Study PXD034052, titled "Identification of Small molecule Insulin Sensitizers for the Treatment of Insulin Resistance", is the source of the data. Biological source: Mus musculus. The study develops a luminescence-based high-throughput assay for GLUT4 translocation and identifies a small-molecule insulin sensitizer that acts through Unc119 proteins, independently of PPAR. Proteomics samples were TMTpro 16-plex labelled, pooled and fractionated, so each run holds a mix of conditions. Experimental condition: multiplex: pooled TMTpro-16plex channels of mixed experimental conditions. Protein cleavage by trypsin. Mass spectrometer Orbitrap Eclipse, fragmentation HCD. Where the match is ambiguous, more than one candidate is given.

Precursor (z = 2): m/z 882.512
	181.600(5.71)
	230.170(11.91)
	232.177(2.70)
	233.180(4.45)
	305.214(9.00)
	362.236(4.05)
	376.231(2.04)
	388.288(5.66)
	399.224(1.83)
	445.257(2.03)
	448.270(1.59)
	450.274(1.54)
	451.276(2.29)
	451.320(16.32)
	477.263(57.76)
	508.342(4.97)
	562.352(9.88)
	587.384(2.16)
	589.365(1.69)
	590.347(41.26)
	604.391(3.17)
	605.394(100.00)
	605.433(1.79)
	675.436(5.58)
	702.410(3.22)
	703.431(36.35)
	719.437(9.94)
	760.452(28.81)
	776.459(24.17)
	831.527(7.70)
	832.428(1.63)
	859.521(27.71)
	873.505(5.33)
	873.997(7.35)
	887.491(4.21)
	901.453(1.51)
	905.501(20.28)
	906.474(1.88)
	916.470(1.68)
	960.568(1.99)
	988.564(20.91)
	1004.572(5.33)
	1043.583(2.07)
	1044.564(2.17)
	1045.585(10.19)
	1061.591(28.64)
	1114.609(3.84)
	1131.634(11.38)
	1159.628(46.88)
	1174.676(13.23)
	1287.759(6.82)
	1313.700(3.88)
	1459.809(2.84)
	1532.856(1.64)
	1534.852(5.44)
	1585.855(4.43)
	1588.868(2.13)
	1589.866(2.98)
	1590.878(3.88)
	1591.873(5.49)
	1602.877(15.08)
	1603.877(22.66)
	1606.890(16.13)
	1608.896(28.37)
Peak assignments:
intact tag 305.214
b_1 362.236
int(DIIG) 399.224
y_1 451.320
b_2 477.263
y_2 508.342
a_3 562.352
y_3-H2O 587.384
b_3 590.347
y_3 605.394
a_4 675.436
y_4-NH3 702.410
b_4 703.431
y_4 719.437
b_5 760.452
y_5 776.459
a_6 831.527
b_6 859.521
precursor-H2O++ 873.505
precursor-NH3++ 873.997
y_6-H2O 887.491
y_6 905.501
a_7 960.568
b_7 988.564
y_7 1004.572
y_8-H2O 1043.583
y_8-NH3 1044.564
b_8 1045.585
y_8 1061.591
a_9 1131.634
b_9 1159.628
y_9 1174.676
y_10 1287.759
b_11 1313.700
Peptide call: [TMTpro]-GDIIGVEGNPGK[TMTpro], probability 99%
Calculated mass: 1763.0074 Da; Explained intensity: 78%; Cleavages seen: 11 of 11; Protein: Lysine--tRNA ligase (Kars1, Q99MN1); Precursor neutral mass: 1763.009 Da